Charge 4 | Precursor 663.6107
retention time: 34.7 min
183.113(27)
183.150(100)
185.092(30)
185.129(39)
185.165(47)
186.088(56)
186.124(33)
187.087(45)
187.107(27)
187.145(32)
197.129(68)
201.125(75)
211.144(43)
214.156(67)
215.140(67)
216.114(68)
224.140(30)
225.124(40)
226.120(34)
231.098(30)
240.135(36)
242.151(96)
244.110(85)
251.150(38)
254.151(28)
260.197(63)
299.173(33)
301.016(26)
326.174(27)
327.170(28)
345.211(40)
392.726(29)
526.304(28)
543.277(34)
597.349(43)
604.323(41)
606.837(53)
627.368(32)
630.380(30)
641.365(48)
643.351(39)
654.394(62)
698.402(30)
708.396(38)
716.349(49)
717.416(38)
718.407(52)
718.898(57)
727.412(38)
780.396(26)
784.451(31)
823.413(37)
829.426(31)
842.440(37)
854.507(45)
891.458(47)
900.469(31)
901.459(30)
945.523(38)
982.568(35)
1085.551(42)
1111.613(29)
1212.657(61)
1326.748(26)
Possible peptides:
  GWTNKEIANALQITEQTVKEHIK (secure, 99%)
Calculated monoisotopic mass: 2650.4079 Da
Precursor mass error: +2.2 ppm
Intensity explained: 33%
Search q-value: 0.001
Source protein: HTH luxR-type domain-containing protein (NITMOv2_3419, A0A0K2GFT1)
Species: Nitrospira moscoviensis
Precursor neutral mass: 2650.414 Da
Marked peaks: 260.197 -> y(2); 526.304 -> y(4); 654.394 -> y(5); 854.507 -> y(7); 982.568 -> y(8); 1111.613 -> y(9); 1212.657 -> y(10); 606.837 -> y(10)++; 727.412 -> y(12)++; 244.110 -> b(2); 716.349 -> b(6); 829.426 -> b(7); 900.469 -> b(8); 1085.551 -> b(10); 543.277 -> b(10)++; 718.407 -> y(12)-H2O++; 718.898 -> y(12)-NH3++; 216.114 -> a(2); 299.173 -> internal IAN

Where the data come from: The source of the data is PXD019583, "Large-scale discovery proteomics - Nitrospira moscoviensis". The sample under study is from Nitrospira moscoviensis. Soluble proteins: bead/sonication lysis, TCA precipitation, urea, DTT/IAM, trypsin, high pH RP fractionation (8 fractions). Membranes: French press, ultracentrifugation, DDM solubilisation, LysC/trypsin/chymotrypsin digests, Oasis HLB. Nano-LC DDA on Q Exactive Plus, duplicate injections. Sample details: strain: M-1; genome: NZ_CP011801.1; material: cells; medium: NOB mineral salts medium with nitrite; setting: membrane bioreactor, steady state; extract: membrane protein fraction (DDM solubilised). Protein cleavage by trypsin.